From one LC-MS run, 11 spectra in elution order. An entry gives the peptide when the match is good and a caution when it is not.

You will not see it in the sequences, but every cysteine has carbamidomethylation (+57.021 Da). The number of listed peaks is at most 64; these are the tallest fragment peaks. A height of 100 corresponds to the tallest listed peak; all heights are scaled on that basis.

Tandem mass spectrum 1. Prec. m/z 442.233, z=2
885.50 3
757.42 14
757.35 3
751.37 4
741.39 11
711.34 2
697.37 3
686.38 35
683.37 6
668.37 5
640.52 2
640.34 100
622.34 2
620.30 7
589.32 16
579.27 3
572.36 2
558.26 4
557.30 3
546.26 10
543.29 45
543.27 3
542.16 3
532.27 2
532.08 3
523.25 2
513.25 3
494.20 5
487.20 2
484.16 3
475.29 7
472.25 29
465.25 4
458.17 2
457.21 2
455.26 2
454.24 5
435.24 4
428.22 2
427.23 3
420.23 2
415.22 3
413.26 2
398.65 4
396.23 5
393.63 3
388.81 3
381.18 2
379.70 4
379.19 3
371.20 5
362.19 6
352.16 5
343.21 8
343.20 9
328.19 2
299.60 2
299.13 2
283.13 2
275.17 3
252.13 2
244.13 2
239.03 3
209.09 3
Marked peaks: y3 +PAR = 343.21 | y4 +E = 472.25 | y5 +A = 543.29 | y6 +P = 640.34 | y7 +T = 741.39 | y7 2+ = 371.20 | b3 +AAT = 244.13 | y4-H2O = 454.24 | y7-H2O 2+ = 362.19 | b6-H2O = 523.25 | b7-H2O = 620.30
Plausible peptides:
  AATPAEPAR [0.99]
Molecular formula: C37H62N12O13
Cleavages seen: 5 of 8
Taxon: Caulobacter vibrioides
Neutral mass: 882.451 Da
Order not fixed by the main ion series: P7-R9

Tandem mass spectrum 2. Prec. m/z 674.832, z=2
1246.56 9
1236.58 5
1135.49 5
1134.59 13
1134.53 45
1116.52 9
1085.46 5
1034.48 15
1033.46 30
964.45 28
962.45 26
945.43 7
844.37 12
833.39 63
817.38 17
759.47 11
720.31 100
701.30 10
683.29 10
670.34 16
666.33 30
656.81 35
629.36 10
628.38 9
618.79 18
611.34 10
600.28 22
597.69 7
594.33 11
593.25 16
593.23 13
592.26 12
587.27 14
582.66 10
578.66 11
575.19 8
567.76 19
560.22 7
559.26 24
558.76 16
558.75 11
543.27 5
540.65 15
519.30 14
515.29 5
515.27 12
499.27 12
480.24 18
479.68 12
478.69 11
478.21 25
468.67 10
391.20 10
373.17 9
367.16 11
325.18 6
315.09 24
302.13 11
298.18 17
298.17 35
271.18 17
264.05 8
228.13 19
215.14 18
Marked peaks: y5 = 592.26 | y6 +Q = 720.31 | y7 +I = 833.39 | y8 +Q[+0.9840] = 962.45 | y9 +A = 1033.46 | y10 +T = 1134.53 | y10 2+ = 567.76 | b2 +LT = 215.14 | y3-NH3 = 373.17 | y8-NH3 = 945.43 | y10-H2O = 1116.52 | y10-H2O 2+ = 558.76 | y10-NH3 2+ = 559.26 | b3-H2O = 298.18 | b6-H2O = 611.34 | prec-NH3 2+ = 666.33 | internal-TAQ[+0.9840] = 302.13
Plausible peptides:
  LTTAQ[+0.9840]IQDSQDK [0.90]
  LTTAQIQDSQ[+0.9840]DK [0.10]
Molecular formula: C55H93N15O24
Cleavages seen: 6 of 11
Taxon: Caulobacter vibrioides
Neutral mass: 1347.649 Da
Order not fixed by the main ion series: L1-T2, D8-K12

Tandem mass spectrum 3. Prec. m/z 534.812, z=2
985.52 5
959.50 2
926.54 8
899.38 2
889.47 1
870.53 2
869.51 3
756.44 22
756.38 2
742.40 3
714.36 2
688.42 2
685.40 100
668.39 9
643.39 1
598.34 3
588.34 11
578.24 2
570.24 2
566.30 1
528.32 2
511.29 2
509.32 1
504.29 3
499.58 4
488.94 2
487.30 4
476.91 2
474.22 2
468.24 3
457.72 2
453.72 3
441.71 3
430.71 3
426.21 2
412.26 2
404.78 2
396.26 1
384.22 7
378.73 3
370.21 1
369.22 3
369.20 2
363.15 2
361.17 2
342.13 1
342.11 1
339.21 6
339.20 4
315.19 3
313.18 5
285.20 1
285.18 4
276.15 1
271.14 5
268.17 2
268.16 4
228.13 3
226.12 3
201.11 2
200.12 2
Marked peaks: y5 = 487.30 | y6 +T = 588.34 | y7 +P = 685.40 | y8 +A = 756.44 | y9 +L = 869.51 | y10 +G = 926.54 | b4 = 313.18 | b5 +A = 384.22 | y8-NH3 2+ = 370.21 | internal-PTVAAA = 511.29
Plausible peptides:
  AAGLAPTVAAAR [0.99]
Molecular formula: C46H81N15O14
Cleavages seen: 6 of 11
Taxon: Caulobacter vibrioides
Neutral mass: 1067.609 Da
Order not fixed by the main ion series: V8-R12

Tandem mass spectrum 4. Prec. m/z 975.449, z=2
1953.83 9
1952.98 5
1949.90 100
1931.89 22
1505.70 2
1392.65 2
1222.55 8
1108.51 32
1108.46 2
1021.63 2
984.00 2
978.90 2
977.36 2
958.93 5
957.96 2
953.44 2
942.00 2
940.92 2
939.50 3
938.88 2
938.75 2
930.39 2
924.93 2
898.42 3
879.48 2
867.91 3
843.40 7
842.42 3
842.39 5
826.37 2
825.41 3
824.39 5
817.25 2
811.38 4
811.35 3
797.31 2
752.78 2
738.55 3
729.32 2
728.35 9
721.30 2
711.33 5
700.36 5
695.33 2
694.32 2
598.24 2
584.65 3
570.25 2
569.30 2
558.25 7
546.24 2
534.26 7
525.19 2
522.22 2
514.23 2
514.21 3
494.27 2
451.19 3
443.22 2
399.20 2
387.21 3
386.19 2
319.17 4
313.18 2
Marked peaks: y3 +GSR = 319.17 | y5 +SQ = 534.26 | y10 = 1108.51 | y11 +N = 1222.55 | y13 +GL = 1392.65 | y16 2+ +GGD = 811.35 | y17 2+ +I = 867.91 | y18 2+ +N = 924.93 | b5 = 443.22 | b6 +D = 558.25 | b8 +GL = 728.35 | b9 +N = 842.39 | y10-NH3 2+ = 546.24 | b7-NH3 = 598.24 | b8-NH3 = 711.33 | b9-H2O = 824.39 | a8 = 700.36 | prec = 1949.90
Plausible peptides:
  TNIGGDGLNPNTDFSQGSR [0.99]
Molecular formula: C79H124N26O32
Cleavages seen: 9 of 18
Taxon: Caulobacter vibrioides
Neutral mass: 1948.883 Da
Order not fixed by the main ion series: G7-L8, P10-F14, S15-Q16, G17-R19

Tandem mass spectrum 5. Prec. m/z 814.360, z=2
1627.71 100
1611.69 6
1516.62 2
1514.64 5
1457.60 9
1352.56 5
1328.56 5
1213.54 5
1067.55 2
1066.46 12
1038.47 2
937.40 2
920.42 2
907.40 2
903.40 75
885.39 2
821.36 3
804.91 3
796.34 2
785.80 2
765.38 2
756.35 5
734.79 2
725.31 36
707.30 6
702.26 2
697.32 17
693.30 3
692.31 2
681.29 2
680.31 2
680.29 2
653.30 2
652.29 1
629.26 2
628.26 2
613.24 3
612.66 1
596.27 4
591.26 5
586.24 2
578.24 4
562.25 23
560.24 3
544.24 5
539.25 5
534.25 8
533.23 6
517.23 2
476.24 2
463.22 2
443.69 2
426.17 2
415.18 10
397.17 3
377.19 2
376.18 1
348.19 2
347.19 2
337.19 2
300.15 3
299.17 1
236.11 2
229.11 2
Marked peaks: y3 +AKE = 347.19 | y4 +E = 476.24 | y5 +D = 591.26 | y6 +T = 692.31 | y8 +PN = 903.40 | y9 +Y = 1066.46 | y10 +F = 1213.54 | y11 +D = 1328.56 | y12 +E = 1457.60 | y13 +G = 1514.64 | b3 +LGE = 300.15 | b4 +D = 415.18 | b5 +F = 562.25 | b6 +Y = 725.31 | b12 = 1352.56 | y8-H2O = 885.39 | y8-NH3 2+ = 443.69 | b4-H2O = 397.17 | b5-H2O = 544.24 | b6-H2O = 707.30 | a5 = 534.25 | a6 = 697.32 | prec = 1627.71 | internal-DFY = 426.17 | internal-PNTDEA = 628.26
Plausible peptides:
  LGEDFYPNTDEAKE [0.99]
Molecular formula: C71H102N16O28
Cleavages seen: 11 of 13
Taxon: Caulobacter vibrioides
Neutral mass: 1626.705 Da
Order not fixed by the main ion series: P7-N8, K13-E14

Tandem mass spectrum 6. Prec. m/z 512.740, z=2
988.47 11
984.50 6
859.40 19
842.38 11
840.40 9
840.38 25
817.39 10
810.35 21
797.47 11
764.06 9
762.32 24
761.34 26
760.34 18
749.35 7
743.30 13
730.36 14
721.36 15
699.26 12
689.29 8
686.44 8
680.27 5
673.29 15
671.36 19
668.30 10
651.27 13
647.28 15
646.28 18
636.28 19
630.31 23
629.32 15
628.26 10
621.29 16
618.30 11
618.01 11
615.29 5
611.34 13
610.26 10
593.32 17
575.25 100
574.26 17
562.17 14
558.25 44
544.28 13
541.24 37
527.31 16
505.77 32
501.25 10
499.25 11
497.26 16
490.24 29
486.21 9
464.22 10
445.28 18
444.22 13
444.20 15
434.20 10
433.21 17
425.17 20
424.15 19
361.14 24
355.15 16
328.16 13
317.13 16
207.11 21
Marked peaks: y8 = 840.40 | b5 = 444.22 | b6 +M = 575.25 | b7 +A = 646.28 | b8 +N = 760.34 | b9 +V = 859.40 | y4-NH3 = 433.21 | b7-H2O = 628.26 | b8-NH3 = 743.30 | b9-NH3 = 842.38 | a7 = 618.30
Plausible peptides:
  SPSTAMANVF [0.99]
Molecular formula: C44H69N11O15S
Cleavages seen: 6 of 9
Taxon: Caulobacter vibrioides
Neutral mass: 1023.465 Da
Order not fixed by the main ion series: S1-P2, S3-A5

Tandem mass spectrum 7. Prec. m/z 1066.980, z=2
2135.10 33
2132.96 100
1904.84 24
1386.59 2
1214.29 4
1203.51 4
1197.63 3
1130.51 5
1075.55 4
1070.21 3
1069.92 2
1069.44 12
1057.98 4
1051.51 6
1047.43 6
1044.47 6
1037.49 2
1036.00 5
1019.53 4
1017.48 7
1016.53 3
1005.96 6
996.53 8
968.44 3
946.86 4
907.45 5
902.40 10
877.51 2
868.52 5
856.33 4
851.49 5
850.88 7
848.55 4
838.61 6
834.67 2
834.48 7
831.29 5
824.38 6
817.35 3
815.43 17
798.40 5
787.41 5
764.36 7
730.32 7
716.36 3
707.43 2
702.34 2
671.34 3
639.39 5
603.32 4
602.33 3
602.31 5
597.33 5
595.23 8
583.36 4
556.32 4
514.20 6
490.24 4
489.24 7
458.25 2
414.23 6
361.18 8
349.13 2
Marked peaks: y6 = 730.32 | y7 +S = 817.35 | y11 = 1203.51 | y17 = 1904.84 | b4 = 489.24 | b5 +L = 602.33 | b6 +N = 716.36 | b7 +V = 815.43 | b7-NH3 = 798.40 | prec-H2O 2+ = 1057.98 | prec = 2132.96
Plausible peptides:
  LDPYLNVDPGTMSPYQHGE [0.90]
Molecular formula: C94H137N23O32S
Cleavages seen: 8 of 18
Taxon: Caulobacter vibrioides
Neutral mass: 2131.945 Da
Order not fixed by the main ion series: L1-D2, P3-Y4, P9-M12, P14-E19

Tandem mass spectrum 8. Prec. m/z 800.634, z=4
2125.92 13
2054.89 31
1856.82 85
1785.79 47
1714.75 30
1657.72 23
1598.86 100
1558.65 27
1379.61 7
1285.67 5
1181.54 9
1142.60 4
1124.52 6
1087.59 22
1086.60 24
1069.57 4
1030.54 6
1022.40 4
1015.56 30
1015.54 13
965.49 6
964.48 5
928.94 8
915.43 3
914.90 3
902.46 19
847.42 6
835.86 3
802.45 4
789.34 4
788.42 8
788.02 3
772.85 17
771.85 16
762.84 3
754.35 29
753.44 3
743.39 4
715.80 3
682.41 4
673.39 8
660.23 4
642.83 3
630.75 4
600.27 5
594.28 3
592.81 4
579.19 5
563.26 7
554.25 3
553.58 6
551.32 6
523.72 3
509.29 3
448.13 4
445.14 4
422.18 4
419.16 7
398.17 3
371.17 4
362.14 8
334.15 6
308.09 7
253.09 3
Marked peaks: y10 = 1086.60 | y14 2+ = 743.39 | y25 3+ = 847.42 | b5 = 660.23 | b9 = 1022.40 | b11 2+ +HT = 630.75 | b13 2+ +LG = 715.80 | b14 +Q = 1558.65 | b15 +V = 1657.72 | b16 +G = 1714.75 | b17 +A = 1785.79 | b18 +A = 1856.82 | y10-NH3 = 1069.57
Plausible peptides:
  YEDHDAYGAHTLGQVGAAWALNDNATVLRA [0.90]
Molecular formula: C140H207N41O46
Cleavages seen: 10 of 29
Taxon: Caulobacter vibrioides
Neutral mass: 3198.507 Da
Order not fixed by the main ion series: Y1-D5, A6-A9, H10-T11, L12-G13, W19-A20, L21-A30

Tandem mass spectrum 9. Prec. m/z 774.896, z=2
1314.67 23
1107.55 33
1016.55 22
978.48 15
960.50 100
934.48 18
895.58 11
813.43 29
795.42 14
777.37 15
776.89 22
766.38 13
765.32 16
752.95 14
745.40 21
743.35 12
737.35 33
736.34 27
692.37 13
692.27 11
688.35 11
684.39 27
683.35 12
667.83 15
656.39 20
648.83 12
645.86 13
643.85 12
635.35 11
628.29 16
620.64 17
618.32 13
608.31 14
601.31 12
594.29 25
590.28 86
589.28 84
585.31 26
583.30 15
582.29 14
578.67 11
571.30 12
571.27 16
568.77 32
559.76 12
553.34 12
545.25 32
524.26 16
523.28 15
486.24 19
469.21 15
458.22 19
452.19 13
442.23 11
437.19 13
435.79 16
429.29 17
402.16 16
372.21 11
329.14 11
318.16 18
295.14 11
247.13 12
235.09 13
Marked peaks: y2 +SE = 235.09 | y6 = 589.28 | y7 +F = 736.34 | y9 +LE = 978.48 | b4 = 458.22 | b5 +L = 571.30 | b6 +L = 684.39 | b7 +E = 813.43 | b8 +F = 960.50 | b11 2+ +PGT = 608.31 | b12 +V = 1314.67 | y6-H2O = 571.27 | b7-H2O = 795.42 | b12-H2O 2+ = 648.83 | b13-H2O 2+ = 692.37 | a6 = 656.39 | prec-NH3 2+ = 766.38
Plausible peptides:
  AKEELLEFPGTVSE [0.99]
Molecular formula: C69H109N15O25
Cleavages seen: 7 of 13
Taxon: Caulobacter vibrioides
Neutral mass: 1547.777 Da
Order not fixed by the main ion series: A1-E4, P9-T11, S13-E14

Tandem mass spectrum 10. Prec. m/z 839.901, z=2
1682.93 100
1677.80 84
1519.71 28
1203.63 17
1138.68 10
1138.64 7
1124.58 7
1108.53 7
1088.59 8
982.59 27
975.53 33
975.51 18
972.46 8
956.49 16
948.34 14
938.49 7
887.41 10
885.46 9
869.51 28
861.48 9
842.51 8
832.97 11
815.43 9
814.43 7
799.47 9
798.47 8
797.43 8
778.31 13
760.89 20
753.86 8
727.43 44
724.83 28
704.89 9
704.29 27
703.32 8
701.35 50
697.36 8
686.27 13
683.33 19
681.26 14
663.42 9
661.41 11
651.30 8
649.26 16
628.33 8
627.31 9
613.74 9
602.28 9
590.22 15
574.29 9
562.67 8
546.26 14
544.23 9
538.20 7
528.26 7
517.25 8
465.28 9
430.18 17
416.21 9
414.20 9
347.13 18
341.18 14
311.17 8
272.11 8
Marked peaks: y9 = 975.51 | y10 +I = 1088.59 | y11 +D = 1203.63 | b4 = 347.13 | b7 +Q[+0.9840]DI = 704.29 | b9 +DE = 948.34 | b3-H2O = 272.11 | b7-H2O = 686.27
Plausible peptides:
  SAMGQ[+0.9840]DIDEAPVFLGK [0.65]
  SAMGQDIDEAPVFLGK at M+1 [0.10]
  something unlisted [0.25]
Neutral mass: 1677.787 Da

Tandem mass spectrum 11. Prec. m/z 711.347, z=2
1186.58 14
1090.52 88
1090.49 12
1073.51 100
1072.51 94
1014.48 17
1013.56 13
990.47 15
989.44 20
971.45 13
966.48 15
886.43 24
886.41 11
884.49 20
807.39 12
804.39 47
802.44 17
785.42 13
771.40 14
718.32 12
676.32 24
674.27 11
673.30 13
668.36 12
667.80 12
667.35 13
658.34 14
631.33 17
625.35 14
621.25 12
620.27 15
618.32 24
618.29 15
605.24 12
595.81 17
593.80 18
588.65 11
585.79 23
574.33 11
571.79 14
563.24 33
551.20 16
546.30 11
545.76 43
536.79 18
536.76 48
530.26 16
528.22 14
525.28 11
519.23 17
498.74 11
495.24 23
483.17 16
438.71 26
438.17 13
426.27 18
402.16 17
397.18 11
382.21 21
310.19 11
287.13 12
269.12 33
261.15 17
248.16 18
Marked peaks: y8 = 802.44 | b4 = 402.16 | b6 +AF = 620.27 | b8 +AL = 804.39 | b11 +ANT = 1090.52 | b7-H2O = 673.30 | b7-NH3 = 674.27 | b10-H2O = 971.45 | b11-H2O = 1072.51 | b11-NH3 = 1073.51 | b12-NH3 = 1186.58 | a3 = 287.13
Plausible peptides:
  QADSAFALANTIAE [0.75]
  something unlisted [0.25]
Neutral mass: 1420.679 Da

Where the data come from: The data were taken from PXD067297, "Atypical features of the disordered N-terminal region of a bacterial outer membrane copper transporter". Sample organism: Caulobacter vibrioides NA1000. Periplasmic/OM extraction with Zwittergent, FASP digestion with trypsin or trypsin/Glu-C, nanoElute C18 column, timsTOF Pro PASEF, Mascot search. Recorded for this sample: strain: NA1000; medium: PYE. The protein sample was treated with trypsin for digestion. The measurements were made on timsTOF Pro.